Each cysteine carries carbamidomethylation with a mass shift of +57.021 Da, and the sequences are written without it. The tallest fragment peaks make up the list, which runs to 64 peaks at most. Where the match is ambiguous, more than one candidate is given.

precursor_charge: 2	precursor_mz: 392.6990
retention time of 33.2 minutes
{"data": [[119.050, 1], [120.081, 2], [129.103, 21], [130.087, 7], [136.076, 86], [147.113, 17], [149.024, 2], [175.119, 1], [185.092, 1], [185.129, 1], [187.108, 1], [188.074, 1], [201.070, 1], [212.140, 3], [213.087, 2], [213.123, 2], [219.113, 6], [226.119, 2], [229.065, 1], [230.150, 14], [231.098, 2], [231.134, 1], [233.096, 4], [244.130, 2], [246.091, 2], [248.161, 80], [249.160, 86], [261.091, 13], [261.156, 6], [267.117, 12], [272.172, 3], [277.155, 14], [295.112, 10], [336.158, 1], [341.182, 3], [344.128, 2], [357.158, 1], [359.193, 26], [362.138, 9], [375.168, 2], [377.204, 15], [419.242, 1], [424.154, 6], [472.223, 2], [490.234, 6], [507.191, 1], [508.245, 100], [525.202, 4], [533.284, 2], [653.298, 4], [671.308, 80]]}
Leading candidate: LYMETK (0.99)
Calculated monoisotopic mass: 783.3837 Da; Mass error: -0.3 ppm; Explained intensity: 92%; Bonds covered: 5 of 5
Interpreted peaks: {"y(4)": 508.245, "imm Y": 136.076, "a(2)": 249.160, "y(5)": 671.308, "y(2)": 248.161, "y(3)-H2O": 359.193, "y(1)-H2O": 129.103, "y(1)": 147.113, "y(3)": 377.204, "b(2)": 277.155, "y(2)-H2O": 230.150, "ME internal": 261.091, "YM-CO internal": 267.117, "YM internal": 295.112, "MET internal": 362.138, "y(1)-NH3": 130.087, "YME internal": 424.154, "y(4)-H2O": 490.234, "y(5)-H2O": 653.298, "ME-CO internal": 233.096, "YMET internal": 525.202, "ET-H2O internal": 213.087, "ET internal": 231.098, "MET-H2O internal": 344.128, "y(5)²⁺": 336.158, "y(2)-NH3": 231.134}

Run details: Sample source (organism): Homo sapiens. For digestion, trypsin was used. Ions fragmented via HCD.